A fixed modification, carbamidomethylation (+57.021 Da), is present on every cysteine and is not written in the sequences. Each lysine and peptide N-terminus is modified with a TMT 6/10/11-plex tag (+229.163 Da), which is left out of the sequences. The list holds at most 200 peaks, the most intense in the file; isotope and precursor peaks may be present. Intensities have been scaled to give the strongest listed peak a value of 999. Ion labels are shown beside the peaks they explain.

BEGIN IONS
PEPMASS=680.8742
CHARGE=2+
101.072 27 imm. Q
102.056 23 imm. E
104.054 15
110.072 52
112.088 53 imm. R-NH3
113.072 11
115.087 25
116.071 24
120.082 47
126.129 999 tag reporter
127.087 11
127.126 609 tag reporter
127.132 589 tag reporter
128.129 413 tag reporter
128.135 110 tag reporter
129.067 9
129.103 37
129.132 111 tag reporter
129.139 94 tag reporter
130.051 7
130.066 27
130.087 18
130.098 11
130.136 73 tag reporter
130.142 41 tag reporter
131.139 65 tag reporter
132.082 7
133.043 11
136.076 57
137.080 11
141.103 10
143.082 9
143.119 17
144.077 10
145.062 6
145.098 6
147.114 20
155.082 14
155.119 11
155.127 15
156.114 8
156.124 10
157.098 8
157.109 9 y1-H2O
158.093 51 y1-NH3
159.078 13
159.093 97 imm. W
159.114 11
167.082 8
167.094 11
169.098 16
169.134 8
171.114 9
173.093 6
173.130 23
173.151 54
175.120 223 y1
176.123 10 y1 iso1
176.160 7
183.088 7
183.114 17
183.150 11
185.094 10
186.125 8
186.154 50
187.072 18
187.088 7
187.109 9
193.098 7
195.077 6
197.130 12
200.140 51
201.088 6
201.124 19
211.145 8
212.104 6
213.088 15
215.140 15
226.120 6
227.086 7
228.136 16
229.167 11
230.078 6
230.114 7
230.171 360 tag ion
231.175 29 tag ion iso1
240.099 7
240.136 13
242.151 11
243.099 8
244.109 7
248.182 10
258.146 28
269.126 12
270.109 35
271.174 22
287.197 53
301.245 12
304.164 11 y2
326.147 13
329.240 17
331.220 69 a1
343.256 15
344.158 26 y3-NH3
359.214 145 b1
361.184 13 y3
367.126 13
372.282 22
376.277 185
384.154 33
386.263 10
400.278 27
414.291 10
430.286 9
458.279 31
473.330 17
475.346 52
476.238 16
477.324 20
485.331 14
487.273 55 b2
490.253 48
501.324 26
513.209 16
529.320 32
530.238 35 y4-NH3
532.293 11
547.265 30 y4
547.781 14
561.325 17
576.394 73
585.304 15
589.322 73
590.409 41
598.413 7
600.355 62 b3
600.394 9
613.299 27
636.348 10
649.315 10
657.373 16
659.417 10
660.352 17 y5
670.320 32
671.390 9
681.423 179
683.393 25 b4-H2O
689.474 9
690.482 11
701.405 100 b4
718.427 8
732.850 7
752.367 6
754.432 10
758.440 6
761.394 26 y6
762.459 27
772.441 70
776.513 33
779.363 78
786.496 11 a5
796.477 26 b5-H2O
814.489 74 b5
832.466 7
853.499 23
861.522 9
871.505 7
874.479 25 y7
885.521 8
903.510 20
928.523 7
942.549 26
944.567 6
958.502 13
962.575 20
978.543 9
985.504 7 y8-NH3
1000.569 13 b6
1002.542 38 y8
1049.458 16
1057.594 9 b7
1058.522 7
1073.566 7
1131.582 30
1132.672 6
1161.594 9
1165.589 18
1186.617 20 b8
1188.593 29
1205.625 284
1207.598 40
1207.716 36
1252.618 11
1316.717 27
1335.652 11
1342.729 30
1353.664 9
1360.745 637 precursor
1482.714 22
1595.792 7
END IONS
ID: EQLTIWGER
Probability: 99%
Chemical formula: C58[13C]4H98N15[15N]O18
Monoisotopic mass: 1359.7350 Da
Precursor error: -0.8 ppm
Explained intensity: 61%
Backbone bonds with an ion: 8 of 8
From protein: Signal recognition particle receptor FtsY (ftsY, Q0KEQ7)
Residues: 231-239
Species: Cupriavidus necator

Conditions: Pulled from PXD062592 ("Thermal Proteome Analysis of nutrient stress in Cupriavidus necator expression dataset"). Organism of origin: Cupriavidus necator H16. The sample: strain: H16; material: cells. The enzyme used for digestion was trypsin. These spectra were measured on Q Exactive. Charge deconvolution was applied to those fragments whose charge was readable.